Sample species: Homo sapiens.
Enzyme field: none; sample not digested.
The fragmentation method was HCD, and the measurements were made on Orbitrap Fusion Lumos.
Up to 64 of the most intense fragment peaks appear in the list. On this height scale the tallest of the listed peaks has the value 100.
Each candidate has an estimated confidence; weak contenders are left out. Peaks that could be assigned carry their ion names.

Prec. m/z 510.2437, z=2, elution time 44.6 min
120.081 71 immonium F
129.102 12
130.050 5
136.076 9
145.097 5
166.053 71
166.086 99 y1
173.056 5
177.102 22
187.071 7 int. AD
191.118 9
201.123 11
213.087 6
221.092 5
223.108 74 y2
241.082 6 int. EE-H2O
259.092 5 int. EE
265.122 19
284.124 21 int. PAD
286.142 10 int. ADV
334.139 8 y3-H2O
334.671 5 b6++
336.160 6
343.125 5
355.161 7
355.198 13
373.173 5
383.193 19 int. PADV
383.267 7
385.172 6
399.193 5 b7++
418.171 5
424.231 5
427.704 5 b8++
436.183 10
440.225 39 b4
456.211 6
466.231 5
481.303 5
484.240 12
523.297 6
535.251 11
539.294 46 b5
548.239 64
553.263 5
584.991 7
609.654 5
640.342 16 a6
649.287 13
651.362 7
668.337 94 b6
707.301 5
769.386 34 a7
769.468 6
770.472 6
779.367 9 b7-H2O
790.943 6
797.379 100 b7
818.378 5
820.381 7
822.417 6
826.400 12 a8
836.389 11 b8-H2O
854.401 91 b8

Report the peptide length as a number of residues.
Residue count: 9.

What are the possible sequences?
RPADVEEGF (high)

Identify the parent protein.
Polyribonucleotide 5'-hydroxyl-kinase Clp1 (CLP1, Q92989), residues 170 to 178.